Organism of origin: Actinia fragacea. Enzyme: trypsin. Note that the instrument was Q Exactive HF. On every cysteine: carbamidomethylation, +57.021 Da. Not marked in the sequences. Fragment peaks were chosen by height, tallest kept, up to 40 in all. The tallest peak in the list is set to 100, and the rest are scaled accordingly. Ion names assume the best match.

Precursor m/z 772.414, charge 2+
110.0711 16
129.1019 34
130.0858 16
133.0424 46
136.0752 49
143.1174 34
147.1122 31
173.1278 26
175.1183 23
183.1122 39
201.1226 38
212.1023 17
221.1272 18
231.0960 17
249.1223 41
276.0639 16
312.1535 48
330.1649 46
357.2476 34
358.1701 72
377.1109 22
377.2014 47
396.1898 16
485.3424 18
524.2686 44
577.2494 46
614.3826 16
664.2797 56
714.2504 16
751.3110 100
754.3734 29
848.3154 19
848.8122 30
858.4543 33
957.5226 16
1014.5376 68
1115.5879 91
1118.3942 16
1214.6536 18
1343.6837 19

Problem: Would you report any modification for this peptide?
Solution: Negative.

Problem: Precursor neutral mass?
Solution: With 1.00728 as the proton mass, (m/z − 1.00728) × 2 = 1542.813 Da.

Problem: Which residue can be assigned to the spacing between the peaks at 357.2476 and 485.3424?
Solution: The observed gap, 128.0948, agrees with the residue mass of lysine (K), 128.0950.

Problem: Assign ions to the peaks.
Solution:
147.1122 → y1 +K
357.2476 → y3 +PI
485.3424 → y4 +K
614.3826 → y5 +E
858.4543 → y7 +ED
957.5226 → y8 +V
1014.5376 → y9 +G
1115.5879 → y10 +T
1214.6536 → y11 +V
1343.6837 → y12 +E
201.1226 → b2 +VT
330.1649 → b3 +E
129.1019 → y1-H2O
130.0858 → y1-NH3
183.1122 → b2-H2O
312.1535 → b3-H2O
173.1278 → a2
231.0960 → internal TE

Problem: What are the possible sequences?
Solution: VTEVTGVEDEKPIK (99%)

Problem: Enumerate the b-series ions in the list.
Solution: b2 and b3.